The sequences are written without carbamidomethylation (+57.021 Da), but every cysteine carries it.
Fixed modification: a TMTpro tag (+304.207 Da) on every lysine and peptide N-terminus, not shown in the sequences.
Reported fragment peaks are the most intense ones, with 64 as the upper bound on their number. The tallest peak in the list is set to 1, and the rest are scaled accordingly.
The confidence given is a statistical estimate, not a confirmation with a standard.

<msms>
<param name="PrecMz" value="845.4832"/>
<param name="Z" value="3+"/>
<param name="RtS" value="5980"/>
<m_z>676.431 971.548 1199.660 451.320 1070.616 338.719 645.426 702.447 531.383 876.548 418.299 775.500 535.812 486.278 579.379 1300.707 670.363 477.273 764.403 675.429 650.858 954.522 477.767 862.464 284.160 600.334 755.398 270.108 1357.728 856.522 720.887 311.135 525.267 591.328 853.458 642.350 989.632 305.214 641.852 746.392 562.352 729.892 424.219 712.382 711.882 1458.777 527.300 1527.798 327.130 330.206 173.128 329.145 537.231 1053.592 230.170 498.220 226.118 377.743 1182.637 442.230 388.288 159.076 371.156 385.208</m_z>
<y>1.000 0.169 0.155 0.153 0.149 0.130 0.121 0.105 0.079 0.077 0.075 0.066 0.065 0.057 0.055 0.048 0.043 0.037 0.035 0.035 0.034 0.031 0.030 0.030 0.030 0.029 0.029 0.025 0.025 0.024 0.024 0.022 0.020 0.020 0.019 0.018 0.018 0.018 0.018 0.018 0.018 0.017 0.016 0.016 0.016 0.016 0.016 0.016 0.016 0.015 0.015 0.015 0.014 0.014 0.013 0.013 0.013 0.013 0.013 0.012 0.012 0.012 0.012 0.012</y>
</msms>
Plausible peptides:
- LLNGPGDVETGTSITVPQK (0.99)
Formula: C99[13C]14H190N24[15N]4O36
Calculated mass: 2533.4249 Da
Error: +1.1 ppm
Intensity explained: 77%
Bonds covered: 17 of 18
Neutral mass: 2533.428 Da
Fragment ions:
y1 451.320
y2 579.379
y3 676.431
y3(2+) 338.719
y4 775.500
y5 876.548
y6 989.632
b1 418.299
b2 531.383
b3 645.426
b4 702.447
b6 856.522
b7 971.548
b8 1070.616
b9 1199.660
b10 1300.707
b11 1357.728
b12 1458.777
y2-17 562.352
y3-17(2+) 330.206
b7-17 954.522
b8-17 1053.592
b9-17 1182.637
b13-18 1527.798
int(TG) 159.076
int(PQ) 226.118
int(PGD) 270.108
int(GPGD) 327.130
int(PGDVE) 498.220
intact tag 305.214

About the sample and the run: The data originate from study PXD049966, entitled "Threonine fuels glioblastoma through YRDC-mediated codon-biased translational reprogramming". Sample from Homo sapiens. The sample: strain: GSC456; material: glioblastoma stem cells; health: glioblastoma; fraction: 04. Digestion protease: trypsin. Fragmentation: HCD; instrument: Orbitrap Fusion Lumos.